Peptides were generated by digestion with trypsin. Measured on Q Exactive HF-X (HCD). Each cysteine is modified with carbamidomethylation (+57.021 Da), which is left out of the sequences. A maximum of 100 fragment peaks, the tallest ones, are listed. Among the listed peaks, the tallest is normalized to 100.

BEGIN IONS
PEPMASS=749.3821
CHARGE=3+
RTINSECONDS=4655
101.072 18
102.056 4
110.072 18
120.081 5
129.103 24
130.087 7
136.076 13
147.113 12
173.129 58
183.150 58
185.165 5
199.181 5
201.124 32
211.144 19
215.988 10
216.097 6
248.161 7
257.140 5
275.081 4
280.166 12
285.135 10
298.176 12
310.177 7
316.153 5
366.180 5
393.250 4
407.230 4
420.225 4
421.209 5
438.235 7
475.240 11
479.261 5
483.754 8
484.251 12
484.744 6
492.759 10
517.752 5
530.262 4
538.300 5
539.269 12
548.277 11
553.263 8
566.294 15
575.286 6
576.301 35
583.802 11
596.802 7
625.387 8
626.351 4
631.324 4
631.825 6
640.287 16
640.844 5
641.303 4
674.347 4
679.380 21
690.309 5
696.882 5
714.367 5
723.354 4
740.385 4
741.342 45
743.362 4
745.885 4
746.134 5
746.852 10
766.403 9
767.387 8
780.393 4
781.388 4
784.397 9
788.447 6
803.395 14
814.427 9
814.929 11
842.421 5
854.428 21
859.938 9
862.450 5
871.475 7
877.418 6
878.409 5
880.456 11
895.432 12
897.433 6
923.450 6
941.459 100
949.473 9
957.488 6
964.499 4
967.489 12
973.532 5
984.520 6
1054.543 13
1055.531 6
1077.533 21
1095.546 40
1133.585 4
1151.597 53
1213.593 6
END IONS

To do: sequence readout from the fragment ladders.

Neutral mass 2245.124 Da (precursor m/z 749.3821, 3+).

y-ion series, C-terminus onward, starting at 19.018 (water plus a proton):
y1 147.113: +128.095 = K
y2 310.177: +163.064 = Y
y3 438.235: +128.058 = Q
y4 553.263: +115.028 = D
y6 741.342: +188.079 = a gap that may be G + M, or S + T (this step gives no order)
y7 854.428: +113.086 = L/I
y8 941.459: +87.031 = S
y9 1054.543: +113.084 = L/I
y10 1151.597: +97.054 = P
End of the y ladder to MH+: 1094.53 = a gap, left open

b ladder as read from the N-terminus, with a proton (1.007) as the base:
b2 201.124: +200.117 = a gap that may be L/I + S, or T + V (this step gives no order)
b3 316.153: +115.029 = D
b5 566.294: +250.141 = a gap that may be H + L/I (this step gives no order)
b6 679.380: +113.086 = L/I
b8 880.456: +201.076 = a gap that may be N + S (this step gives no order)
b9 967.489: +87.033 = S
b10 1095.546: +128.057 = Q

These singly charged ions give only part of the sequence: {200.117}D{250.141}L{201.076}SQPLSL{188.079}DQYK. L is written for L/I.

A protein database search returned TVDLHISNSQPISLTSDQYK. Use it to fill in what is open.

Gap 200.117 -> TV (200.116)
Gap 250.141 -> LH (250.143)
Gap 201.076 -> SN (201.075)
Gap 188.079 -> TS (188.080)
The peptide's calculated mass is 2245.123 Da.

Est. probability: 99%
Peaks accounted for: 147.11 -> y1+; 310.18 -> y2+; 438.24 -> y3+; 553.26 -> y4+; 741.34 -> y6+; 854.43 -> y7+; 941.46 -> y8+; 1054.54 -> y9+; 1151.60 -> y10+; 576.30 -> y10++; 201.12 -> b2+; 316.15 -> b3+; 566.29 -> b5+; 679.38 -> b6+; 880.46 -> b8+; 967.49 -> b9+; 484.25 -> b9++; 1095.55 -> b10+; 548.28 -> b10++; 596.80 -> b11++; 129.10 -> y1-H2O+; 130.09 -> y1-NH3+; 420.23 -> y3-H2O+; 421.21 -> y3-NH3+; 923.45 -> y8-H2O+; 1133.59 -> y10-H2O+; 631.32 -> y11-H2O++; 957.49 -> y17-NH3++; 862.45 -> b8-H2O+; 949.47 -> b9-H2O+; 475.24 -> b9-H2O++; 1077.53 -> b10-H2O+; 539.27 -> b10-H2O++; 173.13 -> a2+; 538.30 -> a5+; 183.15 -> int PI-CO; 211.14 -> int PI; 216.10 -> int SQ; 280.17 -> int PIS-H2O; 298.18 -> int PIS; 366.18 -> int DLH; 479.26 -> int DLHI; 101.07 -> imm Q; 110.07 -> imm H; 136.08 -> imm Y; 631.83 -> y11-H2O++ 13C